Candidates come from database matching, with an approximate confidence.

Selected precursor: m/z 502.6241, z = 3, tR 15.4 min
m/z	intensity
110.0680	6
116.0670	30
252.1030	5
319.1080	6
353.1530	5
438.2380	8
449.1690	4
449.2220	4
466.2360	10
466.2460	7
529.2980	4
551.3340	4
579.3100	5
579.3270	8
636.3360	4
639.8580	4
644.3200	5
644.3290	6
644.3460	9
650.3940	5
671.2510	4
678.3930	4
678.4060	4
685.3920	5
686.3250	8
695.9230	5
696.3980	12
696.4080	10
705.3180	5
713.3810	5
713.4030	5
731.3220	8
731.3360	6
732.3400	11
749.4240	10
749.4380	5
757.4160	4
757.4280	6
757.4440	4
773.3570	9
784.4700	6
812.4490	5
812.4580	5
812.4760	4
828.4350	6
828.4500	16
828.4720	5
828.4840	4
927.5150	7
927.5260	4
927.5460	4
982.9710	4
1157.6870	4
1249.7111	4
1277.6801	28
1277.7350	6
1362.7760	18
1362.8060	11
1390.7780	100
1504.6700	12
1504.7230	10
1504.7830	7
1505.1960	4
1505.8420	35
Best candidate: ITNHLVAIDRSGLP
Probability: 99%
Mods: none
Molecular formula: C66H112N20O20
Mass error: +9.5 ppm
Bond coverage: 8 of 13
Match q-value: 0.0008
Protein's organism: Homo sapiens
Measured neutral mass: 1504.850 Da
Residues whose order the peaks leave open: I1-H4, R10-G12
Ion assignments:
110.0680	6	imm H
116.0670	30	y1
252.1030	5	?
319.1080	6	?
353.1530	5	internal TNH
438.2380	8	a4
449.1690	4	?
449.2220	4	b4-NH3
466.2360	10	b4
466.2460	7	?
529.2980	4	y5
551.3340	4	?
579.3100	5	?
579.3270	8	b5
636.3360	4	?
639.8580	4	?
644.3200	5	?
644.3290	6	y6
644.3460	9	?
650.3940	5	a6
671.2510	4	?
678.3930	4	b6
678.4060	4	?
685.3920	5	?
686.3250	8	?
695.9230	5	?
696.3980	12	?
696.4080	10	?
705.3180	5	?
713.3810	5	?
713.4030	5	?
731.3220	8	?
731.3360	6	?
732.3400	11	?
749.4240	10	b7
749.4380	5	?
757.4160	4	y7
757.4280	6	?
757.4440	4	?
773.3570	9	?
784.4700	6	?
812.4490	5	?
812.4580	5	?
812.4760	4	?
828.4350	6	?
828.4500	16	y8
828.4720	5	?
828.4840	4	?
927.5150	7	?
927.5260	4	y9
927.5460	4	?
982.9710	4	?
1157.6870	4	?
1249.7111	4	?
1277.6801	28	b12
1277.7350	6	?
1362.7760	18	a13
1362.8060	11	?
1390.7780	100	b13
1504.6700	12	?
1504.7230	10	?
1504.7830	7	?
1505.1960	4	?
1505.8420	35	prec

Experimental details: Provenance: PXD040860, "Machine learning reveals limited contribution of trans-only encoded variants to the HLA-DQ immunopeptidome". Sample organism: Homo sapiens. Experimental condition: run type: fraction series; strain: IHW09061; material: HLA-homozygous B lymphoblastoid cells; medium: RPMI with 15% fetal bovine serum and sodium pyruvate; extract: HLA-DQ-bound peptides (SPVL3 antibody affinity eluate); fraction: RP-HPLC fraction 21. The peptides were not produced by a protease digestion step. Mass spectrometer: TripleTOF 5600.